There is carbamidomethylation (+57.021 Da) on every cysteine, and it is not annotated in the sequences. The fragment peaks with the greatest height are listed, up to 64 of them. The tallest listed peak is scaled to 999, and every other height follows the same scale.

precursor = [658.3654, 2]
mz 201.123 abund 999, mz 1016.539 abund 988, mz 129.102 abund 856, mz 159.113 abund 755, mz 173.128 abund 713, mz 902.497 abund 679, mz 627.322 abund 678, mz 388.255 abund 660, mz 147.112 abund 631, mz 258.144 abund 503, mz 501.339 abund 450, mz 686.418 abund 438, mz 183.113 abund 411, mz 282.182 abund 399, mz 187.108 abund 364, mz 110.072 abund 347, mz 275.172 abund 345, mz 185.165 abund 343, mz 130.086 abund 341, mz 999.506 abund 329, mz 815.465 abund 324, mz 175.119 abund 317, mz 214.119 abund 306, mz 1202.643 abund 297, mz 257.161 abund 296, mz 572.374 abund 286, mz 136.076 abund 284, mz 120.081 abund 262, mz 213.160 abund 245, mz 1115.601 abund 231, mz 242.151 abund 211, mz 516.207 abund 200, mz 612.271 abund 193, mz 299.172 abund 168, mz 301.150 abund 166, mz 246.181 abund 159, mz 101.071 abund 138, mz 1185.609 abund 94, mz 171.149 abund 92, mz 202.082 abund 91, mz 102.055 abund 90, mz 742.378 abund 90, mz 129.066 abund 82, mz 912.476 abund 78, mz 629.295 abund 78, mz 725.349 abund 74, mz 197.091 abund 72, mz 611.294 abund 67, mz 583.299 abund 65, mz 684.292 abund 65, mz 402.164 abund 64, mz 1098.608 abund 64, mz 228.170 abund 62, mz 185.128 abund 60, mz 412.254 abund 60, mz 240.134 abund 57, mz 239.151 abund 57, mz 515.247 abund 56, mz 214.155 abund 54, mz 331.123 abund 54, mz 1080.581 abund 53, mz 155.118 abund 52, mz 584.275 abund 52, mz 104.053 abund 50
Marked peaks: y1 at 147.112 | y2 at 275.172 | y3 at 388.255 | y4 at 501.339 | y5 at 572.374 | y6 at 686.418 | y7 at 815.465 | y8 at 902.497 | y9 at 1016.539 | y10 at 1115.601 | y11 at 1202.643 | b2 at 201.123 | y1-H2O at 129.102 | y1-NH3 at 130.086 | y2-H2O at 257.161 | y2-NH3 at 258.144 | y9-NH3 at 999.506 | y11-NH3 at 1185.609 | b2-H2O at 183.113 | b3-H2O at 282.182 | a2 at 173.128 | internal-SV-CO at 159.113 | internal-AL at 185.128 | internal-SV at 187.108 | internal-NS at 202.082 | internal-VN at 214.119 | internal-LQ-CO at 214.155 | internal-LQ at 242.151 | internal-NAL at 299.172 | internal-SVN at 301.150 | internal-NSE at 331.123 | internal-SENA at 402.164 | internal-NALL at 412.254 | imm. Q at 101.071 | imm. E at 102.055
Best candidate: ISVNSENALLQK (prob. 99%)
Mods: none
Monoisotopic mass: 1314.7143 Da
Bonds covered: 11 of 11
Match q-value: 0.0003
Protein's organism: Dreissena polymorpha

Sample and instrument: The sample comes from Dreissena polymorpha. Protein cleavage by trypsin. Instrument of acquisition: Q Exactive HF.